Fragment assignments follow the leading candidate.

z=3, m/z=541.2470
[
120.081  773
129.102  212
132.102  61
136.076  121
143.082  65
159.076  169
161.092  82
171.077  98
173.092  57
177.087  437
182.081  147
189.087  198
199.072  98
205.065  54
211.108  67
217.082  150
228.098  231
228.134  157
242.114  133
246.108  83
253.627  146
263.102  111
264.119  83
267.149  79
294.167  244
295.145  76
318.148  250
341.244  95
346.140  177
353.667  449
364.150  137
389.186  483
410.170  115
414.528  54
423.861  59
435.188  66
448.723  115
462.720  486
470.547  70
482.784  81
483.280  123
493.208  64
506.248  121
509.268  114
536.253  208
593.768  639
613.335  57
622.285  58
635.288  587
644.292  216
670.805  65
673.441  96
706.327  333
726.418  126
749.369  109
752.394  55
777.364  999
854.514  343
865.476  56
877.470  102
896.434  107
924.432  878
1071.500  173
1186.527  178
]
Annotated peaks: y2 at 177.087 | y3 at 264.119 | b2 at 294.167 | b4 at 506.248 | b4++ at 253.627 | b5 at 635.288 | b5++ at 318.148 | b6 at 706.327 | b6++ at 353.667 | b7 at 777.364 | b7++ at 389.186 | b8 at 924.432 | b8++ at 462.720 | b9 at 1071.500 | b9++ at 536.253 | b10 at 1186.527 | b10++ at 593.768 | b11++ at 644.292 | y2-H2O at 159.076 | y3-H2O at 246.108 | b12-H2O++ at 670.805 | a7 at 749.369 | a8 at 896.434 | internal-AA at 143.082 | internal-ST-CO at 161.092 | internal-ST-H2O at 171.077 | internal-TA at 173.092 | internal-ST at 189.087 | internal-DT-H2O at 199.072 | internal-DT at 217.082 | internal-FD at 263.102 | internal-FF-CO at 267.149 | internal-FF at 295.145 | internal-FDT-H2O at 346.140 | internal-FDT at 364.150 | internal-FFD at 410.170 | internal-FDTA at 435.188 | immonium F at 120.081
Top candidate: RHPDEAAFFDTASTG
How sure: confident, 99%
Chemical formula: C70H100N20O25
Theoretical neutral mass: 1620.7168 Da
Mass error: +1.4 ppm
Share of listed intensity explained: 77%
Backbone bonds with an ion: 11 of 14
Protein: Fibrinogen alpha chain (FGA, P02671)
Residues: 512-526
Protein's organism: Homo sapiens
Observed mass: 1620.719 Da

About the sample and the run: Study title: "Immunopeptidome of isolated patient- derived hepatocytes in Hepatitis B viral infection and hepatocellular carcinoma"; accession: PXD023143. This one is from Homo sapiens. Sample conditions: extract: HLA-I bound peptides (immunoprecipitation). Keep in mind that nobody digested this sample with a protease before measuring it. Instrument and fragmentation method: Orbitrap Fusion Lumos, HCD.